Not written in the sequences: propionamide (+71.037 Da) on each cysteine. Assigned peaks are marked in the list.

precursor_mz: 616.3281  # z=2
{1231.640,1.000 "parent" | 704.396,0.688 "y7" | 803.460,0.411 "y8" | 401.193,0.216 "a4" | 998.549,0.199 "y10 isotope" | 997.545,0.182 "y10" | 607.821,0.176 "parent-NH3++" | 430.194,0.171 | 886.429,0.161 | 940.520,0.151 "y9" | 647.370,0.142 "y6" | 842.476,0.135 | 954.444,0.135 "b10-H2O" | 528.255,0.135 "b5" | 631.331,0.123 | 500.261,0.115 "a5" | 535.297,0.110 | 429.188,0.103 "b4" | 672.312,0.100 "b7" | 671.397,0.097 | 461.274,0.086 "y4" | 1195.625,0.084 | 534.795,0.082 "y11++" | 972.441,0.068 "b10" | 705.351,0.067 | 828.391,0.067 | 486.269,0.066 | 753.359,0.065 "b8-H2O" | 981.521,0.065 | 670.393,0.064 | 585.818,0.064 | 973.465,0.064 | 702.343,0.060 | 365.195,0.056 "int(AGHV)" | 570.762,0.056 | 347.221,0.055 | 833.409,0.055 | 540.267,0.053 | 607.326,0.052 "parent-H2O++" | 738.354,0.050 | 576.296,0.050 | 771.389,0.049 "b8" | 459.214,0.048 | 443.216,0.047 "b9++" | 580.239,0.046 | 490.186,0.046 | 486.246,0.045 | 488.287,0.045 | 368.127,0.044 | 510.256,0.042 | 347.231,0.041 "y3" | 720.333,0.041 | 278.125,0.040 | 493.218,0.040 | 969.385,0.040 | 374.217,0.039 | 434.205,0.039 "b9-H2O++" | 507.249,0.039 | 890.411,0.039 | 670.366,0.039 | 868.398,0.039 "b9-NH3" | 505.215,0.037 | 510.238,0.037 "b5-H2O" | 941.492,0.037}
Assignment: YAGHVGSVNSIK, 99%
Calculated mass: 1230.6357 Da
Precursor error: +4.8 ppm
Cleavages seen: 10 of 11
From protein: WD repeat-containing protein 37 (WDR37, Q9Y2I8)
Protein's organism: Homo sapiens

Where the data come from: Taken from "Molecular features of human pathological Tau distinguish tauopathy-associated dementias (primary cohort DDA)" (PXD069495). Sample species: Homo sapiens. Sample conditions: material: cerebral cortex; clinical group: Alzheimer disease; extract: sarkosyl-insoluble fraction. For digestion, trypsin was used. Data acquired on timsTOF Pro.